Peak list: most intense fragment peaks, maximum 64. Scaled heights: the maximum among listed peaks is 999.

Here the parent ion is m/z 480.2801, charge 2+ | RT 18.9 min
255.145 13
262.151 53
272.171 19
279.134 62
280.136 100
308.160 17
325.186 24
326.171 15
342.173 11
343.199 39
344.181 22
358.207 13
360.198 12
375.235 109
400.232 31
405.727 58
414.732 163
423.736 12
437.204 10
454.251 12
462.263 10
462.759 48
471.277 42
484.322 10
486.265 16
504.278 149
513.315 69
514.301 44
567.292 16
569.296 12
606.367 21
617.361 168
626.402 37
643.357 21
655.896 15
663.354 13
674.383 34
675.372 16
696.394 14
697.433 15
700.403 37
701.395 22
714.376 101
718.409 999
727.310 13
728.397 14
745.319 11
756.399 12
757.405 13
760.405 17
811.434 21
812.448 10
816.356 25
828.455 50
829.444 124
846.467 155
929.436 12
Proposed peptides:
1) IQTLELSR (confident, 99%)
Mods: none
Molecular formula: C41H74N12O14
Calculated mass: 958.5447 Da
Matched intensity: 68%
Backbone bonds with an ion: 6 of 7
Observed mass: 958.546 Da
Order not shown by the fragments: S7-R8
Ion assignments: 262.15 -> y2 +SR; 375.24 -> y3 +L; 504.28 -> y4 +E; 617.36 -> y5 +L; 718.41 -> y6 +T; 846.47 -> y7 +Q; 423.74 -> y7^2; 343.20 -> b3 +IQT; 358.21 -> y3-NH3; 486.27 -> y4-H2O; 700.40 -> y6-H2O; 828.46 -> y7-H2O; 829.44 -> y7-NH3; 414.73 -> y7-H2O^2; 325.19 -> b3-H2O; 326.17 -> b3-NH3; 471.28 -> p-H2O^2; 344.18 -> internal-TLE
Probable co-eluting peptide: KAPDMDSALIQPR [z=3] - 272.17 -> y2; 400.23 -> y3; 513.32 -> y4; 626.40 -> y5; 697.43 -> y6; 745.32 -> b7; 816.36 -> b8; 929.44 -> b9

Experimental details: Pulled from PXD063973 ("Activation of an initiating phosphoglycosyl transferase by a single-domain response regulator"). The sample originates from Myxococcus xanthus DK 1622. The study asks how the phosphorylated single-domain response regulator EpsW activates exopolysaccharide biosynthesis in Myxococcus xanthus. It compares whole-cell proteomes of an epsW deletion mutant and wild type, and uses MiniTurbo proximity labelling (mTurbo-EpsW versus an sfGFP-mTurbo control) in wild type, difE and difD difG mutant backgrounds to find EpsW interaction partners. Proteins were proteolysed with trypsin. MS/MS on Orbitrap Exploris 480, fragmentation by HCD.